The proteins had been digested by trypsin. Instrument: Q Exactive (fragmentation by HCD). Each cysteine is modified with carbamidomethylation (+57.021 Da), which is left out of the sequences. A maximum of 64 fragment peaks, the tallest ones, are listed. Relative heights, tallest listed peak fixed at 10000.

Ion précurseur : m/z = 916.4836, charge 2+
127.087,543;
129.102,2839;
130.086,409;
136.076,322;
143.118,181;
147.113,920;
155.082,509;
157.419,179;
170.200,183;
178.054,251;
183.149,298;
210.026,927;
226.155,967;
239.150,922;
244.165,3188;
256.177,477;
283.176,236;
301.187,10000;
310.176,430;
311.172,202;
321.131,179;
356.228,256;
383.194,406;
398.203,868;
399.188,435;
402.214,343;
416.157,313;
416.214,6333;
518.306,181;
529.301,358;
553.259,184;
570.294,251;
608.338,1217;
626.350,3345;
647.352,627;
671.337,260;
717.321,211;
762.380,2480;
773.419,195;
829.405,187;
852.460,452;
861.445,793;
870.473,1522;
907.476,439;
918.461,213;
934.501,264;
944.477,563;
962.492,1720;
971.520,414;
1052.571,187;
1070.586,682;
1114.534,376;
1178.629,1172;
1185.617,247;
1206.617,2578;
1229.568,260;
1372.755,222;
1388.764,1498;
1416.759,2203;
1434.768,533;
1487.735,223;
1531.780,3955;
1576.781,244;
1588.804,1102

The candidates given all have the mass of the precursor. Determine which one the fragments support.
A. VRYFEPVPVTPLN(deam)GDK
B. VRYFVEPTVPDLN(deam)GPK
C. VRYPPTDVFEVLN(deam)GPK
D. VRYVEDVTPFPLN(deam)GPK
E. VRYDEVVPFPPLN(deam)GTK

Candidate D, VRYVEDVTPFPLN(deam)GPK. A count of matched b and y ions gives 3 for A, 10 for B, 11 for C, 22 for D and 7 for E.

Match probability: 99%
Ion assignments: [(147.11, "y1"), (244.17, "y2"), (301.19, "y3"), (416.21, "y4"), (529.30, "y5"), (626.35, "y6"), (773.42, "y7"), (870.47, "y8"), (971.52, "y9"), (1070.59, "y10"), (1185.62, "y11"), (1576.78, "y14"), (256.18, "b2"), (518.31, "b4"), (647.35, "b5"), (762.38, "b6"), (861.45, "b7"), (962.49, "b8"), (1206.62, "b10"), (1416.76, "b12"), (1531.78, "b13"), (1588.80, "b14"), (129.10, "y1-18"), (130.09, "y1-17"), (226.16, "y2-18"), (283.18, "y3-18"), (398.20, "y4-18"), (399.19, "y4-17"), (1052.57, "y10-18"), (239.15, "b2-17"), (402.21, "b3-17"), (944.48, "b8-18"), (934.50, "a8"), (1388.76, "a12"), (907.48, "prec-18^2"), (127.09, "GP-28 internal"), (155.08, "GP internal"), (383.19, "PLN(deam)G internal"), (570.29, "PFPLN(deam) internal"), (136.08, "Y immonium")]